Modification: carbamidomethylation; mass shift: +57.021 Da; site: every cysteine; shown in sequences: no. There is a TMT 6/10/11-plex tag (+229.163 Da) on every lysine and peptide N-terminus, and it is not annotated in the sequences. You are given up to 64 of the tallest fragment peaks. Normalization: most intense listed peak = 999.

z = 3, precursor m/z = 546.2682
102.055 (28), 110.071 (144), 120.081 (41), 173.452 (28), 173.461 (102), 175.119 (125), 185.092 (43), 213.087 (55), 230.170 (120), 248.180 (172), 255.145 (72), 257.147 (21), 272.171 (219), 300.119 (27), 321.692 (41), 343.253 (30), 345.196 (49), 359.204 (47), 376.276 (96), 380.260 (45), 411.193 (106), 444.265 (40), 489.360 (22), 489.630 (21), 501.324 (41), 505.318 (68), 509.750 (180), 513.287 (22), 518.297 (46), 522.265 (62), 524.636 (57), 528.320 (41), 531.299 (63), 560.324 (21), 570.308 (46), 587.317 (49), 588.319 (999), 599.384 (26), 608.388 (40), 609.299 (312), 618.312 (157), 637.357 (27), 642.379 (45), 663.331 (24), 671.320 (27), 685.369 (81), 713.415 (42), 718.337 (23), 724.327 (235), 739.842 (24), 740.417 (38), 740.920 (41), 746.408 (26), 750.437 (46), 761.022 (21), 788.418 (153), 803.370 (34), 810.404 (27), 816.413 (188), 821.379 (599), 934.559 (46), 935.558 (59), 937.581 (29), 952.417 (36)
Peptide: DVSGPMPDSYSPR
How sure: firm, 99%
PTMs: only the fixed ones
Monoisotopic mass: 1635.7766 Da
Bond coverage: 12 of 12
From protein: Valine--tRNA ligase (VARS1, P26640)
Protein positions: 291-303
Neutral mass: 1635.783 Da
Peak labels: 175.119 -> y1+, 272.171 -> y2+, 359.204 -> y3+, 522.265 -> y4+, 609.299 -> y5+, 724.327 -> y6+, 821.379 -> y7+, 411.193 -> y7++, 952.417 -> y8+, 345.196 -> b1+, 444.265 -> b2+, 531.299 -> b3+, 588.319 -> b4+, 685.369 -> b5+, 816.413 -> b6+, 255.145 -> y2-NH3+, 803.370 -> y7-H2O+, 513.287 -> b3-H2O+, 570.308 -> b4-H2O+, 560.324 -> a4+, 788.418 -> a6+, 185.092 -> internal-SP, 213.087 -> internal-PD, 300.119 -> internal-PDS, 230.170 -> tag ion

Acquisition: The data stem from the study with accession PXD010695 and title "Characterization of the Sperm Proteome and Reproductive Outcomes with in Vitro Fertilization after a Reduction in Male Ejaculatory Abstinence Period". The sample was sourced from Homo sapiens. Sample details: material: sperm from semen; clinical group: normal. The enzyme used for digestion was trypsin. The instrument was Orbitrap Fusion, and the fragmentation method was HCD.